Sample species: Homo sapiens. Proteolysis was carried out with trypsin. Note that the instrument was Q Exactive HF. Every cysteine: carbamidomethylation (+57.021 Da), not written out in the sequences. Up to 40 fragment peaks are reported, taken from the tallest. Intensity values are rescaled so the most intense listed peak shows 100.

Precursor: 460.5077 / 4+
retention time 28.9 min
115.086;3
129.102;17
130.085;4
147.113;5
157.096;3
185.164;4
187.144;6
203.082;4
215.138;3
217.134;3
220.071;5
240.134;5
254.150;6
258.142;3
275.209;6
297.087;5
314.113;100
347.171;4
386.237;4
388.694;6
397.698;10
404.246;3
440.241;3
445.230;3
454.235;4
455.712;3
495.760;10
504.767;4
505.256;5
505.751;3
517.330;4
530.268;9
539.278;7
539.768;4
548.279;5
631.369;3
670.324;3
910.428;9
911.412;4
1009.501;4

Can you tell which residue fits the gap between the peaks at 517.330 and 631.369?
The peaks are 114.039 apart, matching asparagine (N) with residue mass 114.043.

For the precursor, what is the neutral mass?
The neutral mass is 1838.002 Da, from (m/z − 1.00728) × 4.

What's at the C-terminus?
Lysine, K.

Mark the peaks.
147.113,y1
275.209,y2
404.246,y3
517.330,y4
631.369,y5
347.171,b6^2
397.698,b7^2
454.235,b8^2
504.767,b9^2
548.279,b10^2
129.102,y1-H2O
130.085,y1-NH3
386.237,y3-H2O
388.694,b7-H2O^2
445.230,b8-H2O^2
495.760,b9-H2O^2
539.278,b10-H2O^2
539.768,b10-NH3^2
115.086,a2

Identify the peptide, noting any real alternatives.
AAQRHETLTSLNLEKK, probability 0.99